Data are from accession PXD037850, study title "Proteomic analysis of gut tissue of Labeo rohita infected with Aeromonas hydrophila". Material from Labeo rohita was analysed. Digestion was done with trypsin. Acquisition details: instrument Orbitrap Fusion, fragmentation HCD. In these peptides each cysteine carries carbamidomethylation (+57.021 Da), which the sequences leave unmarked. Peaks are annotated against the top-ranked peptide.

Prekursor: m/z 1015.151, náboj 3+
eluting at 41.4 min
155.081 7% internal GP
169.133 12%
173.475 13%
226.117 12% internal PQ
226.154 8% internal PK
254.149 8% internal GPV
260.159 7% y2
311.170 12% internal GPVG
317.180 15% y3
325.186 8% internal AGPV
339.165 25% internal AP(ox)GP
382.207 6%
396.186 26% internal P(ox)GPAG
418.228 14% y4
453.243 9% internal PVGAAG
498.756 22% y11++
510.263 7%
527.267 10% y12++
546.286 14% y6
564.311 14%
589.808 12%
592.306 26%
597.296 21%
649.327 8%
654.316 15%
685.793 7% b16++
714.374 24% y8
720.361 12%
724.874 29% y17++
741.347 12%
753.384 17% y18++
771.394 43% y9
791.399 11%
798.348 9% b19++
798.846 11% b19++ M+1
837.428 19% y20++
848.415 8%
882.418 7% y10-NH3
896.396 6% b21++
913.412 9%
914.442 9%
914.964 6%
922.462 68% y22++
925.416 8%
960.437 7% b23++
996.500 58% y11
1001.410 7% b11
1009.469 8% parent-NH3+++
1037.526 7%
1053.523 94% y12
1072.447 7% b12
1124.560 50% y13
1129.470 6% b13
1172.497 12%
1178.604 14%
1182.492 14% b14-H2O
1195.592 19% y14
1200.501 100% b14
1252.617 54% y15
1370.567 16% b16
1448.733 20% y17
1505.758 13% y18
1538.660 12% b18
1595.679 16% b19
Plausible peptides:
1) GETGDSGPKGDAGAP(ox)GPAGPVGAAGPQGPAGATGP(ox)K | favoured, 75%